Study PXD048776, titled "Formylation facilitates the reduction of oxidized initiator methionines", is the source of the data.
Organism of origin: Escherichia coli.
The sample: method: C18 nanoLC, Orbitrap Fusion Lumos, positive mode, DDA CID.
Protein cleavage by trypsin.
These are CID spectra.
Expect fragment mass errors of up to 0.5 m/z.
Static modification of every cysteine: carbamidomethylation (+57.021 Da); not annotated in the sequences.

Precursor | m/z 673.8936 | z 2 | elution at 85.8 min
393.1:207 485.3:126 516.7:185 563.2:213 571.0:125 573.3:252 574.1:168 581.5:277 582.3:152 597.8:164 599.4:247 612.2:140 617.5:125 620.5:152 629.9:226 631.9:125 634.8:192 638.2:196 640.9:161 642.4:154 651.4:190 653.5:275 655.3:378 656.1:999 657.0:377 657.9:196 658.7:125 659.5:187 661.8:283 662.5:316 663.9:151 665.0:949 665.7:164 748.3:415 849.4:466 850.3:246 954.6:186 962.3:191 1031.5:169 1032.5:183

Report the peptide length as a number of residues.
The peptide has 13 residues.

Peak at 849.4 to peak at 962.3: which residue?
The observed gap, 112.9, agrees with the residue mass of leucine or isoleucine (L/I), 113.1.

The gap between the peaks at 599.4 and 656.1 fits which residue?
A gap of 56.7 fits glycine (G), residue mass 57.0.

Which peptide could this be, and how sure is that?
LASLLTGQGLAFR - 0.99

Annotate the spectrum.
656.1,b7
665.0,prec-H2O^2
849.4,y8
748.3,y7
657.0,b7 isotope
599.4,b6
850.3,y8 isotope
563.2,y5
393.1,y3
638.2,b7-H2O
962.3,y9
954.6,b10
617.5,y12^2